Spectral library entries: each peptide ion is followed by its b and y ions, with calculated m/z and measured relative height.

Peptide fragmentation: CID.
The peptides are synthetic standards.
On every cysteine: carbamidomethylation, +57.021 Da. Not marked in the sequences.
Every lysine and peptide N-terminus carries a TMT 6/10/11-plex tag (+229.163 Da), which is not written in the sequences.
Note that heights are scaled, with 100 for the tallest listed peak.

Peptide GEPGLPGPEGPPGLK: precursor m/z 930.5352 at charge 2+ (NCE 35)
(287.192) 1 b1,
(376.276) 6 y1,
(416.234) 23 b2,
(489.360) 2 y2,
(512.305) 2 y8^2,
(513.287) 1 b3,
(546.381) 3 y3,
(570.308) 19 b4,
(589.343) 12 y10^2,
(643.434) 7 y4,
(683.393) 54 b5,
(722.922) 10 y13^2,
(740.487) 19 y5,
(780.445) 2 b6,
(797.508) 36 y6,
(837.467) 6 b7,
(1023.604) 10 y8,
(1063.562) 17 b9,
(1080.625) 5 y9,
(1120.584) 9 b10,
(1177.678) 100 y10,
(1217.636) 2 b11,
(1290.762) 2 y11,
(1347.783) 1 y12,
(1444.836) 25 y13,
(1484.795) 6 b14

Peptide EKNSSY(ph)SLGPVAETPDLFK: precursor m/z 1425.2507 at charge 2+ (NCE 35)
(523.344) 19 y2,
(624.855) 1 y9^2,
(636.428) 91 y3,
(673.382) 2 y10^2,
(701.893) 2 y11^2,
(716.471) 11 b2,
(751.455) 7 y4,
(752.876) 2 b9^2,
(758.435) 2 y12^2,
(801.951) 3 y13^2,
(830.514) 33 b3,
(848.508) 98 y5,
(850.937) 5 b11^2,
(886.455) 7 b12^2,
(917.546) 14 b4,
(949.556) 68 y6,
(950.977) 32 b13^2,
(966.982) 9 y15^2,
(1001.500) 6 b14^2,
(1004.578) 13 b5,
(1010.497) 8 y16^2,
(1050.027) 10 b15^2,
(1067.519) 18 y17^2,
(1078.598) 49 y7,
(1107.540) 8 b16^2,
(1149.635) 94 y8,
(1164.082) 21 b17^2,
(1237.616) 27 b18^2,
(1246.148) 26 y18^2,
(1247.607) 35 b6,
(1248.704) 29 y9,
(1334.639) 7 b7,
(1345.756) 100 y10,
(1402.778) 84 y11,
(1447.723) 43 b8,
(1504.745) 37 b9,
(1515.862) 28 y12,
(1601.798) 3 b10,
(1602.894) 29 y13,
(1700.866) 41 b11,
(1771.903) 20 b12,
(1845.924) 9 y14,
(1900.946) 53 b13,
(1932.956) 7 y15

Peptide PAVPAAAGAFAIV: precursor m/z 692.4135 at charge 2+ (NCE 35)
(497.328) 5 b3,
(577.334) 100 y6,
(887.499) 5 y10,
(935.551) 2 b9

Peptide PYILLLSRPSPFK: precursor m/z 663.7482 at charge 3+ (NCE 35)
(310.702) 11 y3^2,
(376.276) 18 y1,
(480.795) 5 y6^2,
(490.286) 18 b2,
(523.344) 7 y2,
(524.311) 11 y7^2,
(580.853) 11 y8^2,
(593.381) 59 b8^2,
(603.370) 30 b3,
(620.397) 50 y3,
(637.395) 16 y9^2,
(641.908) 7 b9^2,
(685.424) 9 b10^2,
(693.937) 39 y10^2,
(707.429) 9 y4,
(716.454) 39 b4,
(750.479) 27 y11^2,
(804.482) 100 y5,
(807.484) 9 b12^2,
(829.539) 45 b5,
(832.011) 20 y12^2,
(942.623) 20 b6,
(960.583) 2 y6,
(1029.655) 11 b7,
(1047.615) 9 y7,
(1160.699) 5 y8,
(1185.756) 2 b8,
(1273.783) 5 y9,
(1386.867) 5 y10

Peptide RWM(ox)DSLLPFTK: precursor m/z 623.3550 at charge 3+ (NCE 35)
(361.226) 40 y4^2,
(376.276) 12 y1,
(386.271) 15 b1,
(417.768) 32 y5^2,
(461.226) 5 b5^2,
(477.323) 35 y2,
(517.826) 27 y7^2,
(574.310) 95 b7^2,
(575.339) 55 y8^2,
(696.371) 10 b9^2,
(721.445) 100 y4,
(746.895) 5 b10^2,
(834.413) 5 b4,
(1034.529) 15 b6,
(1147.613) 22 b7,
(1149.672) 5 y8

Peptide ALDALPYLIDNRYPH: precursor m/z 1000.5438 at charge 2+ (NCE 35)
(301.207) 6 b1,
(414.291) 10 b2,
(416.193) 3 y3,
(529.318) 98 b3,
(572.294) 7 y4,
(600.355) 62 b4,
(644.328) 4 y10^2,
(686.337) 92 y5,
(700.870) 4 y11^2,
(713.440) 91 b5,
(736.388) 5 y12^2,
(792.951) 34 b12^2,
(793.902) 2 y13^2,
(801.364) 15 y6,
(810.492) 6 b6,
(850.444) 6 y14^2,
(874.483) 32 b13^2,
(914.448) 18 y7,
(923.009) 35 b14^2,
(973.556) 24 b7,
(1027.532) 5 y8,
(1086.640) 15 b8,
(1190.595) 5 y9,
(1199.724) 12 b9,
(1287.648) 100 y10,
(1314.751) 61 b10,
(1400.732) 13 y11,
(1428.794) 2 b11,
(1471.769) 58 y12,
(1584.895) 3 b12,
(1586.796) 6 y13,
(1699.880) 4 y14,
(1747.958) 4 b13,
(1845.011) 7 b14

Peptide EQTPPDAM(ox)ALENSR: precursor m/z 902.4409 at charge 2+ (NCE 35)
(359.213) 25 b1,
(376.194) 12 y3,
(487.271) 38 b2,
(560.259) 25 y10^2,
(588.319) 100 b3,
(1216.563) 75 y11,
(1428.688) 12 b11

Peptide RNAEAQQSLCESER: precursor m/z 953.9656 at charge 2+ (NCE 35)
(386.271) 15 b1,
(391.194) 37 y3,
(440.695) 2 y7^2,
(500.314) 13 b2,
(504.724) 2 y8^2,
(514.278) 9 b7^2,
(520.236) 7 y4,
(557.794) 4 b8^2,
(571.351) 15 b3,
(614.336) 11 b9^2,
(680.267) 15 y5,
(694.351) 9 b10^2,
(700.394) 70 b4,
(758.872) 26 b11^2,
(771.431) 15 b5,
(793.351) 15 y6,
(802.388) 20 b12^2,
(866.910) 43 b13^2,
(880.383) 22 y7,
(899.490) 48 b6,
(1008.441) 9 y8,
(1027.548) 20 b7,
(1114.580) 7 b8,
(1136.500) 9 y9,
(1207.537) 100 y10,
(1227.664) 15 b9,
(1336.580) 11 y11,
(1387.695) 4 b10,
(1407.617) 15 y12,
(1516.738) 39 b11,
(1521.660) 28 y13,
(1603.770) 2 b12,
(1732.812) 59 b13

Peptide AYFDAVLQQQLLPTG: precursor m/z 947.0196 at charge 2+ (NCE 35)
(274.140) 15 y3,
(387.224) 6 y4,
(611.339) 4 b3,
(628.366) 2 y6,
(726.366) 2 b4,
(756.425) 6 y7,
(797.403) 4 b5,
(884.484) 6 y8,
(896.472) 25 b6,
(997.568) 8 y9,
(1009.556) 13 b7,
(1137.614) 13 b8,
(1265.673) 8 b9,
(1393.731) 4 b10,
(1506.815) 11 b11,
(1619.899) 100 b12

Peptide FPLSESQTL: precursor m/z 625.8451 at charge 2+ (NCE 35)
(233.150) 35 y2,
(361.208) 9 y3,
(377.239) 52 b1,
(448.240) 17 y4,
(577.283) 13 y5,
(587.375) 43 b3,
(664.315) 26 y6,
(674.407) 13 b4,
(803.450) 39 b5,
(874.452) 48 y8,
(890.482) 17 b6,
(1018.541) 100 b7